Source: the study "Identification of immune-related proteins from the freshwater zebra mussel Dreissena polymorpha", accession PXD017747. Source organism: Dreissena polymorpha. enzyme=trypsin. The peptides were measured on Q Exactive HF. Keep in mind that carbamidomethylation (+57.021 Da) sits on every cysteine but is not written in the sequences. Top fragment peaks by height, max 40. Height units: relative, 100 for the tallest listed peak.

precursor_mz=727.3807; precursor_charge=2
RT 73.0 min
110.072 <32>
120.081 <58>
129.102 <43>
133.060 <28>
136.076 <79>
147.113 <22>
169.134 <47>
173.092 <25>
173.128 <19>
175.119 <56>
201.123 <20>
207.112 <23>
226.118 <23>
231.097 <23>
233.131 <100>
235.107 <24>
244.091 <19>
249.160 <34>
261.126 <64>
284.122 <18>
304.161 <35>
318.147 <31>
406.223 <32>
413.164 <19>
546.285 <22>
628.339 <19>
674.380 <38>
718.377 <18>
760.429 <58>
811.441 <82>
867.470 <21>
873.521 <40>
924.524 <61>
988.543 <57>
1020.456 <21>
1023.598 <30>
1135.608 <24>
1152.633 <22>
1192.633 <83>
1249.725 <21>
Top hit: EATEVIHKLEER (0.90)
Monoisotopic mass: 1452.7573 Da
Mass error: -7.2 ppm
Share of listed intensity explained: 34%
Bond coverage: 8 of 11
Protein match: phosphoenolpyruvate carboxykinase (GTP) (DPMN_174514, A0A9D4E6I1)
Residues: 70-81
Taxon: Dreissena polymorpha
Measured neutral mass: 1452.747 Da
Termini: one end was not made by the enzyme
Residues the ladder does not order: E1-T3, L9-E10
Peak assignments: 175.119 -> y(1), 304.161 -> y(2), 546.285 -> y(4), 674.380 -> y(5), 811.441 -> y(6), 406.223 -> y(6)^2+, 924.524 -> y(7), 1023.598 -> y(8), 1152.633 -> y(9), 1135.608 -> y(9)-17, 284.122 -> b(3)-18, 413.164 -> b(4)-18, 173.092 -> a(2), 718.377 -> parent-18^2+, 110.072 -> H immonium